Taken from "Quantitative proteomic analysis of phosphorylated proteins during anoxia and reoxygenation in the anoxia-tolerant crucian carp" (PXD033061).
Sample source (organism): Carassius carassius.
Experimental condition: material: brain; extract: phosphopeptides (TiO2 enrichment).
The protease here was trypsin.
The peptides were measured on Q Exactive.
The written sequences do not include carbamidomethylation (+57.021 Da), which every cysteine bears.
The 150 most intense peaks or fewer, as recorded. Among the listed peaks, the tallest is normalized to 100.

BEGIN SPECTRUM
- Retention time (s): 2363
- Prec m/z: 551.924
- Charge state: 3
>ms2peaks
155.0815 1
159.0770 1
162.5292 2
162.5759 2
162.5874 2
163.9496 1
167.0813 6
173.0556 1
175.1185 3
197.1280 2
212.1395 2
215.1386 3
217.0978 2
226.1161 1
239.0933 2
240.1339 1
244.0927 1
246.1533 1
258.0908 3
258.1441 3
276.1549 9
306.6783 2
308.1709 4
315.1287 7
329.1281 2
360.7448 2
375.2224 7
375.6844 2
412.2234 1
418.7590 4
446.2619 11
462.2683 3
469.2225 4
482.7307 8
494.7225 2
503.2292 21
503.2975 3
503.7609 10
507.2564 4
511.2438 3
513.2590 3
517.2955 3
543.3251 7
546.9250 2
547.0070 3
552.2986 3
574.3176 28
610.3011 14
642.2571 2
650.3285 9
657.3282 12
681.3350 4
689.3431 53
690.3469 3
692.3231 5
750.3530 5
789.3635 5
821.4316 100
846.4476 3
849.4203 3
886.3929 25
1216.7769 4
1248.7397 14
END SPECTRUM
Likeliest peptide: ELKPCAS(ph)VDGAAVEK
ID confidence: 0.99
Modifications: phosphorylation on S7 | Calculated mass: 1652.7481 Da | Share of listed intensity explained: 35% | Cleavages seen: 6 of 14 | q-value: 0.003 | Source protein: Pleckstrin homology domain-containing family O member 2-like (LOC113051965, A0A6P6KLH5) | Precursor neutral mass: 1652.750 Da | Order not fixed by the main ion series: E1-V8, E14-K15
Peak labels: {"215.1386": "a2+", "244.0927": "internal DGA", "258.1441": "y2-H2O+", "276.1549": "y2+", "315.1287": "internal DGAA", "329.1281": "internal PCA", "375.2224": "y3+", "446.2619": "y4+", "517.2955": "y5+", "574.3176": "y6+", "610.3011": "b5-H2O+", "657.3282": "y13-H3PO4++", "681.3350": "b6-H2O+", "689.3431": "y7+", "690.3469": "y7+ M+1"}